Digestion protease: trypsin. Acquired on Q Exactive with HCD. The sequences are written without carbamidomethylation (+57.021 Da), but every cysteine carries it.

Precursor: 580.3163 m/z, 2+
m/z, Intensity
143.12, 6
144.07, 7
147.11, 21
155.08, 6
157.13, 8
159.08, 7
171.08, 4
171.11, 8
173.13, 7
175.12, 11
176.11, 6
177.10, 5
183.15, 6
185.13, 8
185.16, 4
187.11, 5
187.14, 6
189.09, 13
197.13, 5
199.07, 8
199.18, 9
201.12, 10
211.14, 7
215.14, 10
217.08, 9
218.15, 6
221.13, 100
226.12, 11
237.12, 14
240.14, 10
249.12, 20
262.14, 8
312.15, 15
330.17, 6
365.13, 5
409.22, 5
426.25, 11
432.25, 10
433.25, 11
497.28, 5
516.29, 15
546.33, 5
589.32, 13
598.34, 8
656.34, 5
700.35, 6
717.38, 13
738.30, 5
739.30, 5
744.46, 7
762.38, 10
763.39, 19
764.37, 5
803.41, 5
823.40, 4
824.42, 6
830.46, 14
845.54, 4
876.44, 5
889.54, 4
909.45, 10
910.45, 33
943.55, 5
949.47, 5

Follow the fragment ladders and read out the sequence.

The precursor ion at m/z 580.3163 carries charge 2+, so its neutral mass is 1158.618 Da.

Take water plus a proton (19.018) as the start and read the y series from the C-terminus:
y1 147.11: +128.09 = K
y2 218.15: +71.04 = A
y ion 589.32: +371.17 = an open gap
y ion 717.38: +128.06 = Q
y ion 830.46: +113.08 = L/I
y ion 943.55: +113.09 = L/I
What is left from the last y ion to MH+: 216.08 = a gap, perhaps D + T, or E + S

Stepping through the b ions from the N-terminus, beginning from a proton (1.007):
b2 217.08: +216.07 = a gap, perhaps D + T, or E + S
b3 330.17: +113.09 = L/I
b ion 700.35: +370.18 = an open gap

b 700.35 plus y 589.32 differs from the neutral mass plus two protons by 129.04 = E
b 700.35 plus y 218.15 differs from the neutral mass plus two protons by 242.13 = a gap, perhaps E + L/I, or K + N

The steps fix [216.07 Da]LLQE[242.13 Da]AK, where a mass stands for residues that they leave open. L stands for leucine or isoleucine, which have the same mass.

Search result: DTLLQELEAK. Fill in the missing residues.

216.07: DT, 216.075 by calculation
242.13: LE, 242.127 by calculation
Calculated mass 1158.613 Da; observed 1158.618 Da.

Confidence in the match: very strong
Peaks accounted for: 147.11 is y1, 312.15 is b3-H2O, 830.46 is y7, 189.09 is a2, 717.38 is y6, 589.32 is y5, 201.12 is y2-NH3, 217.08 is b2, 199.07 is b2-H2O, 330.17 is b3, 218.15 is y2, 700.35 is b6, 943.55 is y8